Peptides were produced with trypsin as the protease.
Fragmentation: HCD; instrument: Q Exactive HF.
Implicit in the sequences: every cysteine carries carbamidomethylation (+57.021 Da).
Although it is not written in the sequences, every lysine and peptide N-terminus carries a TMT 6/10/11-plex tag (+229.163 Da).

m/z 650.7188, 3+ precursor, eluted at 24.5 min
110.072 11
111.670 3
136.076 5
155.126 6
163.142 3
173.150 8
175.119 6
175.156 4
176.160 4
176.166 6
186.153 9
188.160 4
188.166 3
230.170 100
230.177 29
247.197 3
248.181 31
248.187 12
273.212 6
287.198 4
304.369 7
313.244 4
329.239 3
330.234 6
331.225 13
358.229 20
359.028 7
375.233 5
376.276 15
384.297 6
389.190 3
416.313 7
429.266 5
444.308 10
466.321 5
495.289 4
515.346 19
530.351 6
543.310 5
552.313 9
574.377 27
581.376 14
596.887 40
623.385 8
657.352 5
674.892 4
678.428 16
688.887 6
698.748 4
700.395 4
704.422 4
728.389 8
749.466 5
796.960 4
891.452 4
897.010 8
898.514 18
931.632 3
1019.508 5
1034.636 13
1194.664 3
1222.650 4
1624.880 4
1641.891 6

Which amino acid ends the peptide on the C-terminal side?
K, lysine.

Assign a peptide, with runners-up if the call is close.
QANGGAYQKPTK (very high)

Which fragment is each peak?
Imm-Y 136.076 | cleaved tag 230.170 | a1 330.234 | b1 358.229 | y1 376.276 | b2 429.266 | y4++ 466.321 | y5++ 530.351 | b3 543.310 | y3 574.377 | b5 657.352 | b9++ 688.887 | a6 700.395 | y9++ 704.422 | b6 728.389 | y11++ 796.960 | b7 891.452 | y4 931.632 | b8 1019.508

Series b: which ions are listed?
b1, b2, b3, b5, b6, b7, b8 and b9.

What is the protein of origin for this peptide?
Syndecan-1 (SDC1, P18827), residues 293 to 304.

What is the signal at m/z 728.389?
m/z 728.389 represents b6, namely the first 6 residues (QANGGA), charge 1+.